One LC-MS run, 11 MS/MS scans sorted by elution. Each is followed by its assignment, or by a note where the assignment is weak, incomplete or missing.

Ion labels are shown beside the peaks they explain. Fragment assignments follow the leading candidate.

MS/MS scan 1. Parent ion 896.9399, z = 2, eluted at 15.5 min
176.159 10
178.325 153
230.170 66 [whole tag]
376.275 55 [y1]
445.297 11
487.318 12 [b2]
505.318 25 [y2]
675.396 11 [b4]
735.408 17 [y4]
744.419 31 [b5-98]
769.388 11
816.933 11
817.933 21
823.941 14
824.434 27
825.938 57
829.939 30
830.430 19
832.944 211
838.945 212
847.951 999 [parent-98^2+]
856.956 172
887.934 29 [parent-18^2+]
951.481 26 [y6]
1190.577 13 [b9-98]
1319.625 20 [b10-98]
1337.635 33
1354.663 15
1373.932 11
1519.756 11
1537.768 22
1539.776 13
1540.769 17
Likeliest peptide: [TMT6plex]-TRTSS[Phospho]SETEEK[TMT6plex] - 0.90
Calculated monoisotopic mass: 1791.8657 Da
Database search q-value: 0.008

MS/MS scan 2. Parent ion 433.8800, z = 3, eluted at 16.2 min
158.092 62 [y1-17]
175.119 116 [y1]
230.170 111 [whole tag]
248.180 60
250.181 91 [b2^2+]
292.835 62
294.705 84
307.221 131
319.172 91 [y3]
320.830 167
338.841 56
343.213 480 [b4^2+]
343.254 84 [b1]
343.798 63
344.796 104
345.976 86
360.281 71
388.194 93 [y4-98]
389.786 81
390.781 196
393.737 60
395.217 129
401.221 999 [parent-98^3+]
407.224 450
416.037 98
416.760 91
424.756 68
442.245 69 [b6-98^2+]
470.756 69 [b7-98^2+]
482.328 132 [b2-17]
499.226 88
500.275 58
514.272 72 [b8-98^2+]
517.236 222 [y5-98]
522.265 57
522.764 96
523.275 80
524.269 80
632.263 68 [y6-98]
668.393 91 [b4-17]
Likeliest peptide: [TMT6plex]-LRADES[Phospho]GSR - 0.98
Calculated monoisotopic mass: 1298.6183 Da

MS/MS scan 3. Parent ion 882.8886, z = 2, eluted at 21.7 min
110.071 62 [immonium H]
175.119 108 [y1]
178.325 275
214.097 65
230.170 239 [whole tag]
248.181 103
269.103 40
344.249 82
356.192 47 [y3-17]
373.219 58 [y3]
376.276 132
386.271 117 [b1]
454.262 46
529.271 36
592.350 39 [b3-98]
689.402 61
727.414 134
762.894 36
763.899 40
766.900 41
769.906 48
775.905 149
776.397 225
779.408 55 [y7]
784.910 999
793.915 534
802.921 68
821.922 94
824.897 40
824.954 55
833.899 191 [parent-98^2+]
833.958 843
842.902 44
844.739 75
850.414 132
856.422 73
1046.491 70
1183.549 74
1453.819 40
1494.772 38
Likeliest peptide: [TMT6plex]-RHS[Phospho]S[Phospho]ETFSAPTR - 0.75; or [TMT6plex]-RHS[Phospho]SETFS[Phospho]APTR - 0.05; or another sequence or form - 0.20
The peaks do not settle the modification site.

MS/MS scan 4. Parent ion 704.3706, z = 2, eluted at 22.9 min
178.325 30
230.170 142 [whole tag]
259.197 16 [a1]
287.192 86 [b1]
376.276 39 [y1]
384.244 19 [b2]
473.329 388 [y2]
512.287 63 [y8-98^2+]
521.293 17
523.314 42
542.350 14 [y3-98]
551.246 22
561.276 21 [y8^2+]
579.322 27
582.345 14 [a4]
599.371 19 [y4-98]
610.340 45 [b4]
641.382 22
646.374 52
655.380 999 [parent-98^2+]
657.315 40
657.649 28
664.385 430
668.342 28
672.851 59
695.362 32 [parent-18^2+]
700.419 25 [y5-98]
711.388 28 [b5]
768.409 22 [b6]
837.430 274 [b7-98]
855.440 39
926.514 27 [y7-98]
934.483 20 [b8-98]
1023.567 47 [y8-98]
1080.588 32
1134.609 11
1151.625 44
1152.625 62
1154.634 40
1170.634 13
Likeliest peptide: [TMT6plex]-GPPETGS[Phospho]PK[TMT6plex] - 0.99
Calculated monoisotopic mass: 1406.7212 Da

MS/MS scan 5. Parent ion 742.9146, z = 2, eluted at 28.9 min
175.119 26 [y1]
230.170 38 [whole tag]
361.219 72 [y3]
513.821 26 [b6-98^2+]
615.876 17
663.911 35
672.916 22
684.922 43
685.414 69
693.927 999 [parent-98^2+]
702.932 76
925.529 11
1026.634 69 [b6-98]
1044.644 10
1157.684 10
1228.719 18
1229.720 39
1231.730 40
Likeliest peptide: [TMT6plex]-GVK[TMT6plex]VS[Phospho]DVSR - 0.90
Calculated monoisotopic mass: 1483.8165 Da
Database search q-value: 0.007

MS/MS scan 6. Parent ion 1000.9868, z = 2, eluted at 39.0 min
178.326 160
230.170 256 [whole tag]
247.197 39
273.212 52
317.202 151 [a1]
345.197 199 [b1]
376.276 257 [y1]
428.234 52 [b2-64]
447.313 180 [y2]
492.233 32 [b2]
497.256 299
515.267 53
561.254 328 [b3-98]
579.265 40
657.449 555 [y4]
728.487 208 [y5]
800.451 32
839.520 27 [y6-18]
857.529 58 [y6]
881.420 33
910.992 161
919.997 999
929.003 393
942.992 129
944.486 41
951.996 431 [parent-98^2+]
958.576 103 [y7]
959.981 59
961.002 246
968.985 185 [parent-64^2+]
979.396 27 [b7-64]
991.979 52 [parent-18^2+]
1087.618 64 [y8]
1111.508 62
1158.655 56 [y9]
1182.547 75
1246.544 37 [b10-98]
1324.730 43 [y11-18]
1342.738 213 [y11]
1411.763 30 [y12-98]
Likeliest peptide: [TMT6plex]-DM[Oxidation]S[Phospho]PSAETEAPLAK[TMT6plex] - 0.75; or [TMT6plex]-DM[Oxidation]SPS[Phospho]AETEAPLAK[TMT6plex] - 0.25
The peaks do not settle the modification site.

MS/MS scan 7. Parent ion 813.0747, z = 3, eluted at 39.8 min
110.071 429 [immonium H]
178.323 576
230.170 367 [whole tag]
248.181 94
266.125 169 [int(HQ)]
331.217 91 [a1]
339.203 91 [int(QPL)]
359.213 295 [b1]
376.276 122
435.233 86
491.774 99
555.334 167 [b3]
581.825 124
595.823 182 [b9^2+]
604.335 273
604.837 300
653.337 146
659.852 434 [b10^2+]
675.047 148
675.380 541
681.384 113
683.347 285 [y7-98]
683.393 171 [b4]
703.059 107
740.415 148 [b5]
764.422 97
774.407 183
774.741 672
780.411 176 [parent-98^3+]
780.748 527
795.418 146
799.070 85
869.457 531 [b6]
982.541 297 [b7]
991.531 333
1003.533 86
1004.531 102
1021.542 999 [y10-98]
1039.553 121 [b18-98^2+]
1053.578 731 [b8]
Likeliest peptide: [TMT6plex]-EPVQGEIAHQPLQPTGPS[Phospho]SR - 0.50; or [TMT6plex]-EPVQGEIAHQPLQPTGPSS[Phospho]R - 0.25; or [TMT6plex]-EPVQGEIAHQPLQPT[Phospho]GPSSR - 0.25
The peaks do not settle the modification site.

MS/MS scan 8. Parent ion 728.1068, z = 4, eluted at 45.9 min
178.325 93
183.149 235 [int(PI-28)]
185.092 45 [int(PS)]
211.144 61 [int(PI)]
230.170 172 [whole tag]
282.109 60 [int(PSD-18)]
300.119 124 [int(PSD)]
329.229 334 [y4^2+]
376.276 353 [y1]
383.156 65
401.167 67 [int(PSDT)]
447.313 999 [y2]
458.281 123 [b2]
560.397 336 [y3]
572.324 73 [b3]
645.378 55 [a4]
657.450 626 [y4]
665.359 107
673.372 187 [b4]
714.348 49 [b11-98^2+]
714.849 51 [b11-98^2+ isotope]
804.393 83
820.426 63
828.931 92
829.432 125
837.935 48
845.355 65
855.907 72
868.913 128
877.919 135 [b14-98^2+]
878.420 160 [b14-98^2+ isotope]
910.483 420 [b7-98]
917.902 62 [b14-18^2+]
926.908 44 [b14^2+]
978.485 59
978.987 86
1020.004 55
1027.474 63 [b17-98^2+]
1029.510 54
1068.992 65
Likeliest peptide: [TMT6plex]-LDNTPAS[Phospho]PPRS[Phospho]PTEPSDTPIAK[TMT6plex] - 0.95
Calculated monoisotopic mass: 2908.4026 Da

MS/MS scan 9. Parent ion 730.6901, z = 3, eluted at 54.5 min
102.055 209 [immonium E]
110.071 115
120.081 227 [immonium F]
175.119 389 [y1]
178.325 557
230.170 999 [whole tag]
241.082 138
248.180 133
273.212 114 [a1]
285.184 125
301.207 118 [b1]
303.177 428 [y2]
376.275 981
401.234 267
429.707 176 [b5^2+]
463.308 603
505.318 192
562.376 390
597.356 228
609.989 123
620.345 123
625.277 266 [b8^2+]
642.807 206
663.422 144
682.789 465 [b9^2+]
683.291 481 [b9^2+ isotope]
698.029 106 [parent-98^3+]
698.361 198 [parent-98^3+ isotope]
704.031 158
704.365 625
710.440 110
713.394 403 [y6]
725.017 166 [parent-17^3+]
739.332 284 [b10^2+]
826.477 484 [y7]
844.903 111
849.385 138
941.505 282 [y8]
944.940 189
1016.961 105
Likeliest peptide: [TMT6plex]-AY[Phospho]TGREFDDLPLAEQR - 0.90
Calculated monoisotopic mass: 2189.0357 Da
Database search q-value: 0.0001

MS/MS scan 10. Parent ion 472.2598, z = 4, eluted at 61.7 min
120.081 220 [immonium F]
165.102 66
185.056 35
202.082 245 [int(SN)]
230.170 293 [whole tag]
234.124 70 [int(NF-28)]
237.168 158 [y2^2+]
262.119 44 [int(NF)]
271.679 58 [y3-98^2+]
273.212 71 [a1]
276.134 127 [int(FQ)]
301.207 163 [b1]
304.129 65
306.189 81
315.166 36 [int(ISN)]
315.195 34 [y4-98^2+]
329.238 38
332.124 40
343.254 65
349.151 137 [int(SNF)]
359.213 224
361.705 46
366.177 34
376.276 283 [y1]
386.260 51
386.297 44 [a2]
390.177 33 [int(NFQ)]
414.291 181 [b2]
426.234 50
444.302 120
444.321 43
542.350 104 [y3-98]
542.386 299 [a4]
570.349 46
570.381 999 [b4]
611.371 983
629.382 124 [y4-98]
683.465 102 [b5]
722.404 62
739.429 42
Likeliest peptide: [TMT6plex]-ALGVISNFQSS[Phospho]PK[TMT6plex] - 0.98
Calculated monoisotopic mass: 1885.0116 Da

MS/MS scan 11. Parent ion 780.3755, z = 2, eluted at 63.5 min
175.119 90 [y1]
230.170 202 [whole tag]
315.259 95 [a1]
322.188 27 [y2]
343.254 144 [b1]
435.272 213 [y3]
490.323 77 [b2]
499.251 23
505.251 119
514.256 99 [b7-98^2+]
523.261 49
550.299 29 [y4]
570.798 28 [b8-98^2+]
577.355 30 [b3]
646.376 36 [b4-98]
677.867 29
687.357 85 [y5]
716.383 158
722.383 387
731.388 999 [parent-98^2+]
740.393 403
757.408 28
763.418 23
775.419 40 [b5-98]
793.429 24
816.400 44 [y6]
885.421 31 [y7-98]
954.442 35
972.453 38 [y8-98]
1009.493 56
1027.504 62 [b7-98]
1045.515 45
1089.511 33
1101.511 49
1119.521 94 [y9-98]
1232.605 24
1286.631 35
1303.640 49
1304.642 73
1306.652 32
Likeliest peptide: [TMT6plex]-IFSS[Phospho]EHDIFR - 0.98
Calculated monoisotopic mass: 1558.7384 Da
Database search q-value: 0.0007

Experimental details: The sample analysed here came from Mus musculus. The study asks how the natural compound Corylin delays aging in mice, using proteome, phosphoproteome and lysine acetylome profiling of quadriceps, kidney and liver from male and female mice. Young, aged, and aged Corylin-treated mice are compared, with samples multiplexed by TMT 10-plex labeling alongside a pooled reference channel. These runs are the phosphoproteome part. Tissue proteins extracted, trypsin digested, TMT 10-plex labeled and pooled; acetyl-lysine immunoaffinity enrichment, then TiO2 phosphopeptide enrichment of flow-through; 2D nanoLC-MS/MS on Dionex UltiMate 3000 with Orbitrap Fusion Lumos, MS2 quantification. Recorded for this sample: strain: C57BL/6J; material: quadriceps muscle; extract: TiO2 phosphopeptide enrichment (acetyl-lysine flow-through); sex: male; mixed groups: young, aged, aged + Corylin, pooled reference. Digestion protease: trypsin. The measurements were made on Orbitrap Fusion Lumos.